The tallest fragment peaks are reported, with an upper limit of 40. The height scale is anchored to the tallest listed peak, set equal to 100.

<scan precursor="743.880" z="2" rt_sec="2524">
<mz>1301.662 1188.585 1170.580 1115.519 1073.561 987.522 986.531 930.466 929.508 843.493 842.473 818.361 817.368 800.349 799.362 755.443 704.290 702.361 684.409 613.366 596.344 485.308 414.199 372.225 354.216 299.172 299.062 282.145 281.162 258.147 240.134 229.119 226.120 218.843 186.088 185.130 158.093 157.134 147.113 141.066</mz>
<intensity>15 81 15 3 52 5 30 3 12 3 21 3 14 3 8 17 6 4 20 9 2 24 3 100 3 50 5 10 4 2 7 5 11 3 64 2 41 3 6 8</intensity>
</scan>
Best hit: NAIDSGSSAAQLPQK (confidence 99%)
Monoisotopic mass: 1485.7423 Da | Matched intensity: 89% | Backbone bonds with an ion: 12 of 14 | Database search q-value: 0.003 | Protein's organism: Homo sapiens | Precursor neutral mass: 1485.745 Da
Ion assignments:
372.225 y3
1188.585 y12
186.088 b2
1073.561 y11
299.172 b3
158.093 a2
986.531 y10
485.308 y4
842.473 y8
684.409 y6
755.443 y7
1301.662 y13
1170.580 y12-18
929.508 y9
226.120 internal-PQ
282.145 b3-17
613.366 y5
147.113 y1
229.119 internal-ID
281.162 b3-18
414.199 b4
354.216 y3-18
157.134 internal-AI-28
596.344 y5-17
258.147 y2-17
185.130 internal-AI

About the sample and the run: organism=Homo sapiens. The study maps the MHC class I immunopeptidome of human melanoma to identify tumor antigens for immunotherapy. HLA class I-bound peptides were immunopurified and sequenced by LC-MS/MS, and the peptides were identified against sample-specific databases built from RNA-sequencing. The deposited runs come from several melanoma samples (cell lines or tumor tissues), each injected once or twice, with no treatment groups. Recorded for this sample: extract: MHC class I immunoprecipitated peptides. Was there a digestion step? No, the peptides were measured without protease treatment. Instrument = orbitrap.